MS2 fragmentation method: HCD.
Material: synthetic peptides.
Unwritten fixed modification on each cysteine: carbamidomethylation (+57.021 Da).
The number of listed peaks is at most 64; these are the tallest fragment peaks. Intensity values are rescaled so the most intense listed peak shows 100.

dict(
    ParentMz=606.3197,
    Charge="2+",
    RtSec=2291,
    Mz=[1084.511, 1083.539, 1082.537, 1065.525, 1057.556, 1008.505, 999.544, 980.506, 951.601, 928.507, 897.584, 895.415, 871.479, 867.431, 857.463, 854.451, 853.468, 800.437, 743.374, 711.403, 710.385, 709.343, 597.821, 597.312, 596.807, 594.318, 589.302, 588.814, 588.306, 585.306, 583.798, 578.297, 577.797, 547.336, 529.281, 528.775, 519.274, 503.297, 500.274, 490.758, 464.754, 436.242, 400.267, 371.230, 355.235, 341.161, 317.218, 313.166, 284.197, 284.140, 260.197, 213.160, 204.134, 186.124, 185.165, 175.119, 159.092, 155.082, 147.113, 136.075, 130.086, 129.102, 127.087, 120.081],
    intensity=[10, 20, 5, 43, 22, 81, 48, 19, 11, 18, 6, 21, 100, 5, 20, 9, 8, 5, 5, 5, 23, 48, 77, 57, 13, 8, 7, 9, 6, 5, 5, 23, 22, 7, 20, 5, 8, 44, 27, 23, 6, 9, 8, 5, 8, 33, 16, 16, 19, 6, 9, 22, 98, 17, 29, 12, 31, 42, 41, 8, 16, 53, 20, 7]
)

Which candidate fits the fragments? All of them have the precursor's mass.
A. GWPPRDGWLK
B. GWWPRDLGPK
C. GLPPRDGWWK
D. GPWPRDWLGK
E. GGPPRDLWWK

Answer: D

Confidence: 99%
Identified fragments:
mz,ion
147.11,y1
204.13,y2
317.22,y3
503.30,y4
871.48,y7
436.24,y7^2
1057.56,y8
529.28,y8^2
155.08,b2
341.16,b3
594.32,b5
709.34,b6
895.42,b7
1008.51,b8
1065.53,b9
129.10,y1-18
130.09,y1-17
186.12,y2-18
853.47,y7-18
854.45,y7-17
127.09,a2
313.17,a3
867.43,a7
980.51,a8
597.31,precursor-18^2
284.14,internal-PW
159.09,immonium W
Probably mixed in: VIAAFYFPKR [z=2] - y1 175.12, b2 213.16, b3 284.20, b4 355.24, y3 400.27, y4 547.34, y6 857.46, y7 928.51, y8 999.54